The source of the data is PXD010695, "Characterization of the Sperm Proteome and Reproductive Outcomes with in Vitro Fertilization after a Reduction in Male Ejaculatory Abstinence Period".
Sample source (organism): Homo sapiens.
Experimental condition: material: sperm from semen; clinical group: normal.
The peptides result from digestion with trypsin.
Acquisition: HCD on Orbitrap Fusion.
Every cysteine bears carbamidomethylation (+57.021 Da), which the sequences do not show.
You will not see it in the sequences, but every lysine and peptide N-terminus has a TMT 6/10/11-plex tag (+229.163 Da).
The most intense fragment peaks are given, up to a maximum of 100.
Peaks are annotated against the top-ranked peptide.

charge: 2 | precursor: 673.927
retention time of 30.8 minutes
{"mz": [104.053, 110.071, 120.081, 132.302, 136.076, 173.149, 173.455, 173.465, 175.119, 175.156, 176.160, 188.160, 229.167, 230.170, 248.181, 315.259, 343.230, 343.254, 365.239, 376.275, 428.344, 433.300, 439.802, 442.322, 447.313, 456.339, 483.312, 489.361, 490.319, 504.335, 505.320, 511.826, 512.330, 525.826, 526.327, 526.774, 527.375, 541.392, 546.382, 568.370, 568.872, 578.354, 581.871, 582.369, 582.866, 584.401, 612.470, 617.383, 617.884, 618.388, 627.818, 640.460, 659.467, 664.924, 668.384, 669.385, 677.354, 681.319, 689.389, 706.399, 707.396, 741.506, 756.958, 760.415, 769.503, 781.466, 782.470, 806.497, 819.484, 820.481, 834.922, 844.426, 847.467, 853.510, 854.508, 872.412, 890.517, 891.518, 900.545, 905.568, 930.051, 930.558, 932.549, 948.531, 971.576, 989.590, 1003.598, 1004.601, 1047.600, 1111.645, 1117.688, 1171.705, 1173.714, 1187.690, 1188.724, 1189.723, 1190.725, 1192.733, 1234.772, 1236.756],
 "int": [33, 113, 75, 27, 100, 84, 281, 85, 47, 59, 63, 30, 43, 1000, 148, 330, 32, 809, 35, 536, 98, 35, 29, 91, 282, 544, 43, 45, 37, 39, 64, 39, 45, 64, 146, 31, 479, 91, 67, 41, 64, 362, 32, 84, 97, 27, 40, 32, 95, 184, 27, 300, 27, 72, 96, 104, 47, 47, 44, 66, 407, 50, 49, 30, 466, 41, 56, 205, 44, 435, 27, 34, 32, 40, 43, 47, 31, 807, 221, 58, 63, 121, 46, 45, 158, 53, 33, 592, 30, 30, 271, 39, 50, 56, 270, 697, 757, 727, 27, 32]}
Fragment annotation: intact tag at 230.170 | b_1 at 343.254 | y_6 at 891.518 | y_7 at 1004.601 | b_2 at 456.339 | y_1 at 376.275 | b_3 at 527.375 | b_5 at 769.503 | y_5 at 820.481 | y_4 at 707.396 | y_3 at 578.354 | a_1 at 315.259 | b_4 at 640.460 | y_2 at 447.313 | b_6 at 900.545 | b_7 at 971.576 | a_2 at 428.344 | parent-H2O++ at 664.924 | a_5 at 741.506 | y_4-H2O at 689.389 | imm(M) at 104.053
Sequences that fit:
1) LIALEMAK (almost certain, 99%)
Modified residues: only the fixed ones; Molecular formula: C56[13C]8H113N11[15N]2O15S; Share of listed intensity explained: 52%; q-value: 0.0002; Order not shown by the fragments: none